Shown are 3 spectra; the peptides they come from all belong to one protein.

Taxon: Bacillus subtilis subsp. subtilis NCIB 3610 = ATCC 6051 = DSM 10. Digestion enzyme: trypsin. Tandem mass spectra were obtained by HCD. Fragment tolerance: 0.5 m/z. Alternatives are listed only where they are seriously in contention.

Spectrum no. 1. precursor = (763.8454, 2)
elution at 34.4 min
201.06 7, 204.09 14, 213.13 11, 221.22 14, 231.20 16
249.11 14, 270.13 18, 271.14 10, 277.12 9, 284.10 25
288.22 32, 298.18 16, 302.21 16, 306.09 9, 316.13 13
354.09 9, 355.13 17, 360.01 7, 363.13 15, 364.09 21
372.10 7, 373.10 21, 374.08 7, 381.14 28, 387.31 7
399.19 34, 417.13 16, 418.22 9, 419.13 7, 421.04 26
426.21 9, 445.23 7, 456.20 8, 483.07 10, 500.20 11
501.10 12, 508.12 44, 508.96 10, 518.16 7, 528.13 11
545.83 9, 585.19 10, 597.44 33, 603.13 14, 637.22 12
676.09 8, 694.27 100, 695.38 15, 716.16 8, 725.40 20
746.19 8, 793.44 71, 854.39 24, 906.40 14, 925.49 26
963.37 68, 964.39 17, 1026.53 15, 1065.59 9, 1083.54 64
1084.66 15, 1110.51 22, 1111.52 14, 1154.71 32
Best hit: EGETFGLVGESGC(cam)GK
How sure: 99%
Other candidates: none close
Identified fragments:
y2: 204.09
y3: 364.09
y4: 421.04
y5: 508.12
y6: 637.22
y7: 694.27
y8: 793.44
y9: 906.40
y10: 963.37
y11: 1110.51
b3: 316.13
b4: 417.13
y7-H2O: 676.09
y12-H2O^2: 597.44
b4-H2O: 399.19
b6-H2O: 603.13
a3: 288.22
y5 M+1: 508.96
y7 M+1: 695.38
y10 M+1: 964.39
y11 M+1: 1111.52

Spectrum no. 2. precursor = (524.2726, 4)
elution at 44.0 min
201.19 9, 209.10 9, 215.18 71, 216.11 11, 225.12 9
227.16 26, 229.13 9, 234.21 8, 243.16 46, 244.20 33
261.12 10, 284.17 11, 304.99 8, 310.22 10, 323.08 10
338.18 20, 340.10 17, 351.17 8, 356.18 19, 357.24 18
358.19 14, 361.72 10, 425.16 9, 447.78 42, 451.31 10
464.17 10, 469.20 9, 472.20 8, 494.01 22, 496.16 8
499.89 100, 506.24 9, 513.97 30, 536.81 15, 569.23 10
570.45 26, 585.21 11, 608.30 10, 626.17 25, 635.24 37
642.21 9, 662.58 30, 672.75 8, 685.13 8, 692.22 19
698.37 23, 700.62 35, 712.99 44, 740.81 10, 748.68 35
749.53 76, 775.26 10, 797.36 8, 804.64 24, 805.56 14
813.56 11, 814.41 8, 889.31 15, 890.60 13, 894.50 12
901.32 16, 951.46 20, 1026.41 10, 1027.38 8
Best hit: EIILEPMEIHNLYNTHK
How sure: 99%
Other candidates: none close
Identified fragments:
y2: 284.17
y5: 662.58
y6: 775.26
y7: 889.31
y8: 1026.41
y8^2: 513.97
y10^2: 635.24
y11^2: 700.62
y12^2: 748.68
y12^3: 499.89
y13^2: 813.56
b2: 243.16
b3: 356.18
b2-H2O: 225.12
b3-H2O: 338.18
b4-H2O: 451.31
a2: 215.18
b4 or b8-H2O^2: 469.20
y9^2 or a5: 570.45
y8 M+1: 1027.38

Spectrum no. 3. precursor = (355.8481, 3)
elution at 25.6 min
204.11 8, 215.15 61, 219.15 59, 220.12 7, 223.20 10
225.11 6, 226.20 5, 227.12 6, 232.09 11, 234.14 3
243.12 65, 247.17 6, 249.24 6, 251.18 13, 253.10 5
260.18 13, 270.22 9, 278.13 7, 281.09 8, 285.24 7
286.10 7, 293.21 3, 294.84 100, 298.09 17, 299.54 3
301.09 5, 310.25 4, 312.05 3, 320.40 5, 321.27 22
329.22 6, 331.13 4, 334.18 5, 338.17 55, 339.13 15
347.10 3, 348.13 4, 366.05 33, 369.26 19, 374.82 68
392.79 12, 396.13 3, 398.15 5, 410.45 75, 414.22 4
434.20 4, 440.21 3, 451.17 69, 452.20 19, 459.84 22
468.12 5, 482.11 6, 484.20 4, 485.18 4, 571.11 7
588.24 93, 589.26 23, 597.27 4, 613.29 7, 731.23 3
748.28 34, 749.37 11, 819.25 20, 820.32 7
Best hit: FVAC(cam)HLYR
How sure: 99%
Other candidates: none close
Identified fragments:
y2: 338.17
y3: 451.17
y4: 588.24
y4^2: 294.84
y5: 748.28
y5^2: 374.82
y6: 819.25
y6^2: 410.45
y7^2: 459.84
b2: 247.17
y3-NH3: 434.20
a2: 219.15
y3 M+1: 452.20
y4 M+1: 589.26
y5 M+1: 749.37
y6 M+1: 820.32

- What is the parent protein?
  Putative oligopeptide transport ATP-binding protein YkfD (ykfD, C0SP98).

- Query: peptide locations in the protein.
  EGETFGLVGESGCGK (36-50), EIILEPMEIHNLYNTHK (109-125), FVACHLYR (313-320).

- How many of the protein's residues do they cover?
  Covered residues: 40/329 (12%).